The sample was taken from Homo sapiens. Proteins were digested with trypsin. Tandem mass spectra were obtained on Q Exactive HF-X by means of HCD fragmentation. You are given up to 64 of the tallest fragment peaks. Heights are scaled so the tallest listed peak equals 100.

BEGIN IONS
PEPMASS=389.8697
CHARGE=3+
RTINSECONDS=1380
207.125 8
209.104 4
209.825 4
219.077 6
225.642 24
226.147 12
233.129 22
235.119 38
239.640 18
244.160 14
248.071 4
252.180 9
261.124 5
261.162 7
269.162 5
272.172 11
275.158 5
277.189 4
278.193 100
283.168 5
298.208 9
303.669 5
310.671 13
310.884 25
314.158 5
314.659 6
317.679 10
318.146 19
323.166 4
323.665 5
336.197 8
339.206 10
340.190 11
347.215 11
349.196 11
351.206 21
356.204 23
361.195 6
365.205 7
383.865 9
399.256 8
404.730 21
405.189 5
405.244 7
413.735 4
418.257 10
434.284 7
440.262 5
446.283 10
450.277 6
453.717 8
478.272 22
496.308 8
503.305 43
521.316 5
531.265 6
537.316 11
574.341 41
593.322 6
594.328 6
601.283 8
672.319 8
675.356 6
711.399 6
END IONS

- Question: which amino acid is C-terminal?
  Residue: arginine (R).

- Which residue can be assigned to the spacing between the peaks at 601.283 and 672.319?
  Peak-to-peak difference 71.036; matches alanine (A), residue mass 71.037.

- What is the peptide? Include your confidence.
  EK(+4.03)PHAGVS(+79.97)PR(+6.02)
Match confidence: 99%
Alternative assignments: none

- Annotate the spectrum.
  y2 278.193 | y5-98 503.305 | y6-98 574.341 | internal-PH 235.119 | y7-98(2+) 356.204 | b4-18 478.272 | y8-98(2+) 404.730 | b4-18(2+) 239.640 | b2-18 244.160 | y3-98 347.215 | y4-98 446.283 | prec-18(3+) 383.865 | y5 601.283 | y6 672.319 | internal-PH-28 207.125 | y8(2+) 453.717 | y2-17 261.162 | y7-98 711.399 | y7(2+) 405.189 | b6-18(2+) 303.669 | b5-18(2+) 275.158 | internal-HA 209.104